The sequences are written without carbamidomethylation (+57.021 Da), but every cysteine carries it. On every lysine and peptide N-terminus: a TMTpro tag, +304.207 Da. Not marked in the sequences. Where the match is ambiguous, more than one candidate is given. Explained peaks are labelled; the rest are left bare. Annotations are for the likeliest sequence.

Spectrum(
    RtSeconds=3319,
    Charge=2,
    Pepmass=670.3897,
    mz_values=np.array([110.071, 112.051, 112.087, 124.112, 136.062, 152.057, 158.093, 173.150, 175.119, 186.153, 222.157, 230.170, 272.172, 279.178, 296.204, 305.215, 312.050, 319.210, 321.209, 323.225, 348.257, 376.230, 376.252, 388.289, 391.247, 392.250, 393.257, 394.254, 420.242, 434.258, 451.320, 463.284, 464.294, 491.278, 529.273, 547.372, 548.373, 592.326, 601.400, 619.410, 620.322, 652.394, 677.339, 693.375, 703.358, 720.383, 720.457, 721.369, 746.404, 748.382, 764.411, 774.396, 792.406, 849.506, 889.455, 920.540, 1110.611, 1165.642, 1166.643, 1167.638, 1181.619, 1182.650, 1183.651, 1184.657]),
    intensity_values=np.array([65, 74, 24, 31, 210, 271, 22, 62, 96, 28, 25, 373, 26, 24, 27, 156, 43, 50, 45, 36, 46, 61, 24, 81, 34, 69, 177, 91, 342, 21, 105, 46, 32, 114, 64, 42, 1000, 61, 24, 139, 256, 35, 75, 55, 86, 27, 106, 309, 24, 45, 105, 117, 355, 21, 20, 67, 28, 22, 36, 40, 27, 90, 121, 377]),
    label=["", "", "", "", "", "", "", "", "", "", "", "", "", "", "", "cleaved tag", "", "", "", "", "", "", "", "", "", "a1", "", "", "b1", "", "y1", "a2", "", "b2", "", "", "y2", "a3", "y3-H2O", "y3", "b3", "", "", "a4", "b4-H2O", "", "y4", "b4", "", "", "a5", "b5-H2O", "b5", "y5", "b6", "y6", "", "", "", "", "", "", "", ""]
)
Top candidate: DAETAPK - 99%
Molecular formula: C46[13C]14H100N10[15N]4O19 | Calculated monoisotopic mass: 1338.7640 Da | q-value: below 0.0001 | Species: Homo sapiens | Residues the ladder does not order: none

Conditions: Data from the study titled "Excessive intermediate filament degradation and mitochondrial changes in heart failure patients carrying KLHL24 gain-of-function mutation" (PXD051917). Organism(s): Homo sapiens. enzyme=trypsin. Setup: Orbitrap Exploris 480, HCD.